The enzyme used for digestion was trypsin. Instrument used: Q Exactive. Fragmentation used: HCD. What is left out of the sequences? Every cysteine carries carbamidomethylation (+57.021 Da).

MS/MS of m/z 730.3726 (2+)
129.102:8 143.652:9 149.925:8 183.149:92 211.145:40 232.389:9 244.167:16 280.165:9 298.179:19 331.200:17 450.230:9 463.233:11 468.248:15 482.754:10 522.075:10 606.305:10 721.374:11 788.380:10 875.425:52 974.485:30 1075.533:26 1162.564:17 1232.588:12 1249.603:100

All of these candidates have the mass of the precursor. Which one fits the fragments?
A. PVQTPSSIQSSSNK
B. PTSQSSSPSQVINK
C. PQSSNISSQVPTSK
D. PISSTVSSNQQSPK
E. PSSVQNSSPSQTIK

D fits best. The b and y ion matches total 0 for A, 0 for B, 0 for C, 10 for D and 0 for E.

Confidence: 0.99
Assignments: y12 at 1249.603; a2 at 183.149; y8 at 875.425; b2 at 211.145; y9 at 974.485; y10 at 1075.533; b3 at 298.179; y3 at 331.200; y11 at 1162.564; y2 at 244.167; b5-H2O at 468.248; y12-NH3 at 1232.588; precursor-H2O(2+) at 721.374; y7 at 788.380; b3-H2O at 280.165; y1-H2O at 129.102